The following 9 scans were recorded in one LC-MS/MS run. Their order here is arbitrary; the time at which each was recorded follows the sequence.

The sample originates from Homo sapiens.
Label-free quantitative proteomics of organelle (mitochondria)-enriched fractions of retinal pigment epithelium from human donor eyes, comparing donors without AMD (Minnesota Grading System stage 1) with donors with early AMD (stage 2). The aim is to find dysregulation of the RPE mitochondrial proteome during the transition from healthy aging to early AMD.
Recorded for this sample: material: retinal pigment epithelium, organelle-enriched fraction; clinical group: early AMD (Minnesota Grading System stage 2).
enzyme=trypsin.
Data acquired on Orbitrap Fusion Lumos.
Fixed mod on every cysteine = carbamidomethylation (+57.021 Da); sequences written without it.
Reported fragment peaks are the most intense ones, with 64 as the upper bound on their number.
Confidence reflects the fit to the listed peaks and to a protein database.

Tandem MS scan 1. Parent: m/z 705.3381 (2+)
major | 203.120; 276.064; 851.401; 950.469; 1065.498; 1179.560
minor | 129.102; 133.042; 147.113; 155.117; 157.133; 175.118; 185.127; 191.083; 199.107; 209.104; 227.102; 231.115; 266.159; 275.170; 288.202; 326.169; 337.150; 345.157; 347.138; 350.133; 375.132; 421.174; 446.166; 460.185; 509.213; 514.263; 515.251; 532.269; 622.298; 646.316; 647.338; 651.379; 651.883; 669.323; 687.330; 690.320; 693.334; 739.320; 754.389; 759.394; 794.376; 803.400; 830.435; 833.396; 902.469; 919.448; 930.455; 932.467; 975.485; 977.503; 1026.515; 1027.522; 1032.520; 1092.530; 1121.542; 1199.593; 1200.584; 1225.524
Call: VMSDFAINQEQK (confidence 0.99)
Fragment annotation: y1-H2O at 129.102, y1 at 147.113, a2 at 203.120, b2 at 231.115, y2 at 275.170, int(SDF) at 350.133, y4-H2O at 514.263, y4 at 532.269, y5 at 646.316, y6 at 759.394, y7 at 830.435, y8 at 977.503, y9 at 1092.530, y10 at 1179.560
Probable second peptide in the scan: ALCDVGTAISCSR, charge 2, m/z 705.33; its peaks: y1 at 175.118, b2 at 185.127, b3 at 345.157, b4 at 460.185, y4 at 509.213, y5 at 622.298, y6 at 693.334, y7 at 794.376, y8 at 851.401, y9 at 950.469, y10 at 1065.498, y11 at 1225.524
Elution time: 47.0 minutes

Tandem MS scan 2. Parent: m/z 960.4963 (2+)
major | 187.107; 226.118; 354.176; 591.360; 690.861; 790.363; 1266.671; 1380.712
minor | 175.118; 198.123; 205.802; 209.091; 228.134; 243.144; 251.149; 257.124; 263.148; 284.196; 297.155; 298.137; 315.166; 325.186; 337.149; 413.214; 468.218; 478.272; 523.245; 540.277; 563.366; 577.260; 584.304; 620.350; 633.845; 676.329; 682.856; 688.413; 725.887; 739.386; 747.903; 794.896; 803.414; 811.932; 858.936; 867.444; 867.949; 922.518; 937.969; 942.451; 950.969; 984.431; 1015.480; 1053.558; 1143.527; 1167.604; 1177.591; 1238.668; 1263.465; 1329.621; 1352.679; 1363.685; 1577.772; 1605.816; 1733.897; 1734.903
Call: IGLLGHPPHMNVNPQQPA (confidence 0.99)
Fragment annotation: y2 at 187.107, int(PQ-CO) at 198.123, int(PQ) at 226.118, int(QQ) at 257.124, b3 at 284.196, y3-H2O at 297.155, y3-NH3 at 298.137, y3 at 315.166, int(PQQ) at 354.176, int(NPQQ) at 468.218, y5-NH3 at 523.245, y5 at 540.277, a6 at 563.366, b11 2+ at 584.304, b6 at 591.360, b12 2+ at 633.845, b7 at 688.413, b13 2+ at 690.861, b14 2+ at 739.386, b15-NH3 2+ at 794.896, b15 2+ at 803.414, b16-NH3 2+ at 858.936, b9 at 922.518, b10 at 1053.558, b11 at 1167.604, b12 at 1266.671, y12 at 1329.621, b13-NH3 at 1363.685, b13 at 1380.712, b15 at 1605.816, b16 at 1733.897, b16 M+1 at 1734.903
Elution time: 63.9 minutes

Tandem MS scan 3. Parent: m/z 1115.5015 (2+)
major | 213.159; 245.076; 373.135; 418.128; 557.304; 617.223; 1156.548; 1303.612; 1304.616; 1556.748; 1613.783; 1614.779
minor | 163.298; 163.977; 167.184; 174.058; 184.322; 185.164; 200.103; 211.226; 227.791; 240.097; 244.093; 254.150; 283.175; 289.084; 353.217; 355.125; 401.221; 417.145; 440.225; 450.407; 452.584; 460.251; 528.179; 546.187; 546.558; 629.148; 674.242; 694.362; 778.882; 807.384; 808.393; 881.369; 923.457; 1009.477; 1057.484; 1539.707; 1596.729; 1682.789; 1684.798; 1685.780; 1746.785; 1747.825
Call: [+42.0106]-MDEQAGPGVFFSNNHPGAGGAK (confidence 0.99)
Fragment annotation: b1 at 174.058, int(QA) at 200.103, int(DE) at 245.076, int(PGV) at 254.150, b2 at 289.084, int(DEQ-H2O) at 355.125, int(DEQ) at 373.135, b3 at 418.128, y6 at 460.251, b4-H2O at 528.179, b4 at 546.187, y7 at 557.304, b5 at 617.223, b6 at 674.242, y8 at 694.362, y16 2+ at 778.882, y17 2+ at 807.384, y9 at 808.393, y11 at 1009.477, y12 at 1156.548, y13 at 1303.612, y13 M+1 at 1304.616, y16 at 1556.748, y17-NH3 at 1596.729, y17 at 1613.783, y17 M+1 at 1614.779, y18 at 1684.798
Elution time: 86.0 minutes

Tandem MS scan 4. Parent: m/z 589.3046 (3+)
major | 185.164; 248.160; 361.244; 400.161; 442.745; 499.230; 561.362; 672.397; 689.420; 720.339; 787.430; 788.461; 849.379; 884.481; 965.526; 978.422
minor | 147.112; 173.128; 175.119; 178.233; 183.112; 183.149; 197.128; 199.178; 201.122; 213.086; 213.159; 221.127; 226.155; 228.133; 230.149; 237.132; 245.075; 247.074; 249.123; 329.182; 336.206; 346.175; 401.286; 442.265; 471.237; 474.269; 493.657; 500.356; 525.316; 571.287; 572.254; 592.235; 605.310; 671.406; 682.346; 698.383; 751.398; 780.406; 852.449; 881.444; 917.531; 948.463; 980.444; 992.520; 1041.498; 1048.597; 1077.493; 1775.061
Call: KPTFMDEEVQSILTK (confidence 0.99)
Fragment annotation: y1 at 147.112, int(SI-CO) at 173.128, int(SI-H2O) at 183.112, int(SI) at 201.122, int(TF-CO) at 221.127, b2 at 226.155, int(VQ) at 228.133, y2-H2O at 230.149, int(DE) at 245.075, int(MD) at 247.074, y2 at 248.160, int(TF) at 249.123, int(QSI) at 329.182, y6-H2O 2+ at 336.206, int(PTF) at 346.175, y3 at 361.244, int(QSIL) at 442.265, b4 at 474.269, y5 at 561.362, b5 at 605.310, y6-H2O at 671.406, y6-NH3 at 672.397, y6 at 689.420, b6 at 720.339, b7 at 849.379, y8 at 917.531, b8 at 978.422, b9 at 1077.493
Elution time: 90.5 minutes

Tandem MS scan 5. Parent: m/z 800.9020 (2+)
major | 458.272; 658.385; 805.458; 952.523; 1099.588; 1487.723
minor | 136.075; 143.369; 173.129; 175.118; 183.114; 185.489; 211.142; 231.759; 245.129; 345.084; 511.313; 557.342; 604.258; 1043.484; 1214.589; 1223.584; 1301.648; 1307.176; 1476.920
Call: IGESDFFFTVPVSR (confidence 0.99)
Fragment annotation: y1 at 175.118, y2-NH3 at 245.129, y4 at 458.272, y5 at 557.342, y6 at 658.385, y7 at 805.458, y8 at 952.523, y9 at 1099.588, y11 at 1301.648, y13 at 1487.723
Elution time: 127.7 minutes

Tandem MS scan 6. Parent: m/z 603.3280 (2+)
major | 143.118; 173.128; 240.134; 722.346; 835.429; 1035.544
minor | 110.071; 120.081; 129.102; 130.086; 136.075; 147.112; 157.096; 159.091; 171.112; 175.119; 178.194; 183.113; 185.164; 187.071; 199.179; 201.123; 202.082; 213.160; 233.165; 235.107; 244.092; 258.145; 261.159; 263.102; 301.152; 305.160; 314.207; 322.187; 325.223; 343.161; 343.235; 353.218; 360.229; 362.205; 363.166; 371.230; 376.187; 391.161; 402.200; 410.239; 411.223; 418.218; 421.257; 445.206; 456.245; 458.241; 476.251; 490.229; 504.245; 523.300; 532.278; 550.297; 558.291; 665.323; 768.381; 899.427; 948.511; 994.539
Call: AVSILGDEVFR (confidence 0.99)
Fragment annotation: F immonium at 120.081, a2 at 143.118, b2 at 171.112, int(SI-CO) at 173.128, y1 at 175.119, int(SI-H2O) at 183.113, int(SI) at 201.123, b3-H2O at 240.134, b3 at 258.145, y2-NH3 at 305.160, int(SIL) at 314.207, y2 at 322.187, a4 at 343.235, b4-H2O at 353.218, b4 at 371.230, int(EVF) at 376.187, y7 2+ at 418.218, y3 at 421.257, y4 at 550.297, y5 at 665.323, y6 at 722.346, y7 at 835.429, y8 at 948.511, y9 at 1035.544
Elution time: 94.4 minutes

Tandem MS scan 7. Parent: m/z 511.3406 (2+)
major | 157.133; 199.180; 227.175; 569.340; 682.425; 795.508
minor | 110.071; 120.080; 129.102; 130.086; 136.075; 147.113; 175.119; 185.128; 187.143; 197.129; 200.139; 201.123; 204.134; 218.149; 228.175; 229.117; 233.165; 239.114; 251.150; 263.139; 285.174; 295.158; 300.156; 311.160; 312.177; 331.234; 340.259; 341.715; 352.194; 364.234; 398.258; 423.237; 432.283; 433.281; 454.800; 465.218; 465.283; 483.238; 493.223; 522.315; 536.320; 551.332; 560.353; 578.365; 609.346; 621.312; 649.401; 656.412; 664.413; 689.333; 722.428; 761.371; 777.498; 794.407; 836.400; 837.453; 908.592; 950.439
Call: IILIHTLAK (confidence 0.99)
Fragment annotation: H immonium at 110.071, y1-H2O at 129.102, y1-NH3 at 130.086, y1 at 147.113, int(LA-CO) at 157.133, int(LA) at 185.128, a2 at 199.180, y2-H2O at 200.139, y2-NH3 at 201.123, y2 at 218.149, b2 at 227.175, int(HT) at 239.114, int(IH) at 251.150, y5 2+ at 285.174, y3 at 331.234, b3 at 340.259, y6 2+ at 341.715, int(LIH) at 364.234, y7 2+ at 398.258, int(HTLA) at 423.237, y4 at 432.283, y8 2+ at 454.800, int(LIHT) at 465.283, y5-H2O at 551.332, y5 at 569.340, y6-H2O at 664.413, y6 at 682.425, y7-H2O at 777.498, y7 at 795.508, y8 at 908.592
Elution time: 53.0 minutes

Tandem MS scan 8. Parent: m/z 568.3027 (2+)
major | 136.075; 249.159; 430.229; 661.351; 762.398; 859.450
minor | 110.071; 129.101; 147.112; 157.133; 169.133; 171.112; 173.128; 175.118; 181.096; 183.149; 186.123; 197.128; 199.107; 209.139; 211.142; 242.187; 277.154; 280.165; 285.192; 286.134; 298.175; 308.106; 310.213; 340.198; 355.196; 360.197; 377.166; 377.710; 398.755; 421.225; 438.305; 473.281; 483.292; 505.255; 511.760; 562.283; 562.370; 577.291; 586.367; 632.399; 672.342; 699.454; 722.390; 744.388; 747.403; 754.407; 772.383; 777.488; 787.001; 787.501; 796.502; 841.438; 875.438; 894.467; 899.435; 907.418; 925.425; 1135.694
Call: LYPTVGKPSSS (confidence 0.99)
Fragment annotation: Y immonium at 136.075, int(PT-CO) at 171.112, int(PT-H2O) at 181.096, int(GK) at 186.123, int(PT) at 199.107, a2 at 249.159, b2 at 277.154, int(PTV-H2O) at 280.165, int(VGK) at 285.192, int(PTV) at 298.175, int(PTVG) at 355.196, y4 at 377.166, y9-H2O 2+ at 421.225, y9 2+ at 430.229, int(PTVGK) at 483.292, y5 at 505.255, y10 2+ at 511.760, y6 at 562.283, y7 at 661.351, y8-H2O at 744.388, y8 at 762.398, y9-H2O at 841.438, y9 at 859.450
Elution time: 32.4 minutes

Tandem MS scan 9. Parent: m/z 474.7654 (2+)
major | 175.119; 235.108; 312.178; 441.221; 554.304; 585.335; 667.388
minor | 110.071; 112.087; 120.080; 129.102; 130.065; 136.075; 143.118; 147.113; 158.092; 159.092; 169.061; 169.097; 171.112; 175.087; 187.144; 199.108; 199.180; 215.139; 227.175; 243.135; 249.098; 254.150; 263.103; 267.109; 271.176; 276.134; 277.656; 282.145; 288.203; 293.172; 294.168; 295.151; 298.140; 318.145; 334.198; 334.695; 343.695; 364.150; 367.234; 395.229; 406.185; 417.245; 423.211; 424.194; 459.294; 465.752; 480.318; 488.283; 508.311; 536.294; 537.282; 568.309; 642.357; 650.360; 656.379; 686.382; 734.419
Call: [-17.0265]-QGILLEHR (confidence 0.99)
Fragment annotation: H immonium at 110.071, R-NH3 immonium at 112.087, int(GI-CO) at 143.118, y1-NH3 at 158.092, b2 at 169.061, int(GI) at 171.112, y1 at 175.119, int(IL-CO) at 199.180, int(LE-CO) at 215.139, int(IL) at 227.175, int(LE) at 243.135, int(EH-H2O) at 249.098, a3 at 254.150, int(EH) at 267.109, y4 2+ at 277.656, b3 at 282.145, y2-H2O at 294.168, y2-NH3 at 295.151, y2 at 312.178, y5 2+ at 334.198, a4 at 367.234, b4 at 395.229, y3-H2O at 423.211, y3-NH3 at 424.194, y3 at 441.221, a5 at 480.318, b5 at 508.311, y4-H2O at 536.294, y4-NH3 at 537.282, y4 at 554.304, y5-NH3 at 650.360, y5 at 667.388
Elution time: 54.7 minutes